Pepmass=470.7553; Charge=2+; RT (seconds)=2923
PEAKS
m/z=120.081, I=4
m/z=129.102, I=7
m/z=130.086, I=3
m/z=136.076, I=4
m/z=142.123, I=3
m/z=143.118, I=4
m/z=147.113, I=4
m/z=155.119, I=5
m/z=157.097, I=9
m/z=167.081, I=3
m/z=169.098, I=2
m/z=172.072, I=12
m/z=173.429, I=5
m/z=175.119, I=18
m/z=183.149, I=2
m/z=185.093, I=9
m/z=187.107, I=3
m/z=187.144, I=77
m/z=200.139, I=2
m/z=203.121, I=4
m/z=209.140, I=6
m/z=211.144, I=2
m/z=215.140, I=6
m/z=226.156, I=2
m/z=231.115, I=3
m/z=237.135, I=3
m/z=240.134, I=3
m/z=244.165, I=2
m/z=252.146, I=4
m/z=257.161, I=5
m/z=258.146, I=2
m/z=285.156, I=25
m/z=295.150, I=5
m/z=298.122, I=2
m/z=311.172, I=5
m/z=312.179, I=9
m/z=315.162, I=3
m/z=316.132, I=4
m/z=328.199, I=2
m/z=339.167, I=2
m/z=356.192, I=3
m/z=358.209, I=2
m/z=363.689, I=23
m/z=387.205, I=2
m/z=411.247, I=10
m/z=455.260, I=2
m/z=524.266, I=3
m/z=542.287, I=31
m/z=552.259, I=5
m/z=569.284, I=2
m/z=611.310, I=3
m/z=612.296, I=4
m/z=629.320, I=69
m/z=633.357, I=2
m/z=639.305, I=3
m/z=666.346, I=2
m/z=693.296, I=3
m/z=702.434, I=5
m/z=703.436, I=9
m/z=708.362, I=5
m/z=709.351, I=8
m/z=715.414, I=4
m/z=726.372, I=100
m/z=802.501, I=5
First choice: TLPSMVHR 99%
Formula: C40H69N13O11S; Calculated mass: 939.4960 Da; Error: +0.0 ppm; Bond coverage: 6 of 7; Protein match: ADP-ribosylation factor GTPase-activating protein 1 (ARFGAP1, Q8N6T3); Position in protein: 141-148; Precursor neutral mass: 939.496 Da; Residues the ladder does not order: T1-L2
Assignments:
157.097	internal PS-CO
167.081	internal PS-H2O
175.119	y1
183.149	internal LP-CO
185.093	internal PS
187.144	a2
203.121	internal MV-CO
209.140	internal VH-CO
211.144	internal LP
215.140	b2
231.115	internal MV
237.135	internal VH
295.150	y2-NH3
298.122	internal PSM-H2O
312.179	y2
315.162	y5++
316.132	internal PSM
363.689	y6++
411.247	y3
542.287	y4
552.259	internal PSMVH
611.310	y5-H2O
612.296	y5-NH3
629.320	y5
708.362	y6-H2O
709.351	y6-NH3
726.372	y6

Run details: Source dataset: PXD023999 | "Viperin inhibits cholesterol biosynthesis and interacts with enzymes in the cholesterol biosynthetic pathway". The sample comes from Homo sapiens. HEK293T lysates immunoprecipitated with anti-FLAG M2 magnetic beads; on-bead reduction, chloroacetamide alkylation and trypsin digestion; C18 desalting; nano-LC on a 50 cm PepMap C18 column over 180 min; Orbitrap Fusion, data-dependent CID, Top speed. Sample conditions: strain: HEK293T; material: cells; genotype: 3x-FLAG-viperin overexpression; treatment: anti-FLAG pull-down; extract: anti-FLAG immunoprecipitation. The protease here was trypsin. Mass spectrometer: Orbitrap Fusion. Fragmentation method: HCD.